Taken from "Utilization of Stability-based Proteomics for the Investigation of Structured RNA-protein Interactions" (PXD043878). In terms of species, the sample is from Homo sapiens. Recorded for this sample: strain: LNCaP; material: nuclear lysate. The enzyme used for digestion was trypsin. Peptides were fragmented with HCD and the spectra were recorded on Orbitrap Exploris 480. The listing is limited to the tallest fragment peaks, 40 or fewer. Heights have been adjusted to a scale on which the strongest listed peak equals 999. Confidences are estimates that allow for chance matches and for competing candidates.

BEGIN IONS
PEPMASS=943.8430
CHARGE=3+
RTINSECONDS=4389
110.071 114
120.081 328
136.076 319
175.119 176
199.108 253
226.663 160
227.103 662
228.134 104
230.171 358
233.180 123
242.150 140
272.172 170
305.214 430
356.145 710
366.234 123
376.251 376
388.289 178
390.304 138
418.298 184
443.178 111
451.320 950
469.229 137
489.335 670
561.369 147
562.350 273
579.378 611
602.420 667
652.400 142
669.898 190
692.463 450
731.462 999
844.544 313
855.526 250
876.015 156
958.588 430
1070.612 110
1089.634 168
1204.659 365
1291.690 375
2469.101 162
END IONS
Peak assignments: 451.320: y1, 579.378: y2, 692.463: y3, 855.526: y4, 1070.612: y6, 376.251: b1, 489.335: b2, 602.420: b3, 731.462: b4, 844.544: b5, 958.588: b6, 1089.634: b7, 1204.659: b8, 1291.690: b9, 561.369: y2-H2O, 562.350: y2-NH3, 199.108: internal PE-CO, 227.103: internal PE, 228.134: internal LN, 242.150: internal LQ, 356.145: internal PEE, 443.178: internal SPEE, 469.229: internal PEEL, 136.076: imm. Y, 305.214: cleaved tag
First choice: [+304.2071]-ALIELNMDSPEELQSYIQK[+304.2071] (99%)
Formula: C113[13C]14H207N25[15N]4O40S; Calculated monoisotopic mass: 2828.5127 Da; Mass error: -2.0 ppm; Bond coverage: 14 of 18; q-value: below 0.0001; From protein: Actin-related protein 5 (ACTR5, Q9H9F9); Protein's organism: Homo sapiens; Observed mass: 2828.507 Da